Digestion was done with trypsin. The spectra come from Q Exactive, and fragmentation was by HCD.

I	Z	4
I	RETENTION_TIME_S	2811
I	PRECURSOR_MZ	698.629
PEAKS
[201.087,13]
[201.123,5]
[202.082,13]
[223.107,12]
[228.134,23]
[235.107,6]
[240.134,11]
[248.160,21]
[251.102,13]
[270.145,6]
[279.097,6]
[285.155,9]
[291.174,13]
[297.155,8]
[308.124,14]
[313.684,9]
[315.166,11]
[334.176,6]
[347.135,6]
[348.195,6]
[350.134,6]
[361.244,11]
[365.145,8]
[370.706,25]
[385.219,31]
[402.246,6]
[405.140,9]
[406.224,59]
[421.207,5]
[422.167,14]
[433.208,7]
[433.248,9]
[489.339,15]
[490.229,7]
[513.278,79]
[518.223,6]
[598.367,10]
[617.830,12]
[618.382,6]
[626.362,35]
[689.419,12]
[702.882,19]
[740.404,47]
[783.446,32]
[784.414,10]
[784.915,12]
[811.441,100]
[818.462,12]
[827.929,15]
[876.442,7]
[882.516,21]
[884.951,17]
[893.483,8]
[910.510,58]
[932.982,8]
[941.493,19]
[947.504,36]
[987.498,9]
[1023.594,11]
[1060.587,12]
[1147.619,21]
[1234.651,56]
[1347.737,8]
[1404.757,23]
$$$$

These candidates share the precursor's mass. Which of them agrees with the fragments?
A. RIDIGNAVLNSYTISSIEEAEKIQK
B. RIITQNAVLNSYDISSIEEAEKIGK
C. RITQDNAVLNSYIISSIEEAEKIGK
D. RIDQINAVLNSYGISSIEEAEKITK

D (RIDQINAVLNSYGISSIEEAEKITK). Number of matched b and y ions: 4 for A, 0 for B, 1 for C and 28 for D.

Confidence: almost certain, 99%
Fragment ions: 201.087 int. EA | 201.123 int. IS | 202.082 int. NS | 223.107 int. SY-CO | 228.134 int. IN | 248.160 y(2) | 251.102 int. SY | 285.155 int. NAV | 297.155 int. LNS-H2O | 308.124 int. SYG | 313.684 b(5)^2 | 315.166 int. LNS | 334.176 int. YGI | 347.135 int. NSY-H2O | 361.244 y(3) | 365.145 int. NSY | 370.706 b(6)^2 | 385.219 b(3) | 406.224 b(7)^2 | 421.207 int. SYGI | 422.167 int. NSYG | 489.339 y(4) | 513.278 b(4) | 598.367 a(5) | 617.830 y(11)^2 | 618.382 y(5) | 626.362 b(5) | 689.419 y(6) | 702.882 y(13)^2 | 740.404 b(6) | 783.446 a(7) | 784.414 y(14)^2 | 784.915 y(14)^2+i | 811.441 b(7) | 818.462 y(7) | 827.929 y(15)^2 | 876.442 y(16)-NH3^2 | 882.516 a(8) | 884.951 y(16)^2 | 893.483 b(8)-NH3 | 910.510 b(8) | 932.982 y(17)-NH3^2 | 941.493 y(17)^2 | 947.504 y(8) | 1023.594 b(9) | 1060.587 y(9) | 1147.619 y(10) | 1234.651 y(11) | 1347.737 y(12) | 1404.757 y(13)